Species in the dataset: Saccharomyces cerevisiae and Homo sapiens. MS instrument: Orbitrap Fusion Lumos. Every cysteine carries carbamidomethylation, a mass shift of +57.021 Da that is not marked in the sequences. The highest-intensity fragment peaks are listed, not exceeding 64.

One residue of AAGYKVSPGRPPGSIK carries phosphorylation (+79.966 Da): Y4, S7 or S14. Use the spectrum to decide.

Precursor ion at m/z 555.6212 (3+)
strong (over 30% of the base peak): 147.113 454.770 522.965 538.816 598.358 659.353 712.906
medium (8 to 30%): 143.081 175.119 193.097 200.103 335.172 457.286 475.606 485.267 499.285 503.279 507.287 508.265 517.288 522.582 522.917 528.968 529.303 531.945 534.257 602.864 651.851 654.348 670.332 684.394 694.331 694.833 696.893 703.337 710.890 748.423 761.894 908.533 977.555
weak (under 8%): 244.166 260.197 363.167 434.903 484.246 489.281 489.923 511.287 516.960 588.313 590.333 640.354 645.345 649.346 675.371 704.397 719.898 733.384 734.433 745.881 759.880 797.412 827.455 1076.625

Supporting ion data: b4 at 363.167, b6 at 590.333 and y12 2+ at 651.851. Fit: S7, not Y4. Compatible with y9 2+ at 454.770, y6 at 598.358 and y9 at 908.533: S7. Not compatible: S14. AAGYKVS[Phospho]PGRPPGSIK, with S7 as the site.

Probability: 99%
Marked peaks: 143.081: b2, 147.113: y1, 200.103: b3, 260.197: y2, 335.172: a4, 363.167: b4, 454.770: y9 2+, 485.267: b10-H3PO4 2+, 489.281: y10-H3PO4 2+, 508.265: y14 3+, 522.965: prec-H3PO4 3+, 531.945: y15 3+, 534.257: b10 2+, 538.816: y11-H3PO4 2+, 590.333: b6, 598.358: y6, 602.864: y12-H3PO4 2+, 651.851: y12 2+, 654.348: b14-H3PO4 2+, 659.353: b7-H3PO4, 684.394: y13-H3PO4 2+, 694.331: b14-H2O 2+, 694.833: b14-H2O 2+ isotope, 703.337: b14 2+, 710.890: b15-H3PO4 2+, 712.906: y14-H3PO4 2+, 733.384: y13 2+, 748.423: y15-H3PO4 2+, 759.880: b15 2+, 761.894: y14 2+, 797.412: y15 2+, 908.533: y9, 977.555: y10-H3PO4, 1076.625: y11-H3PO4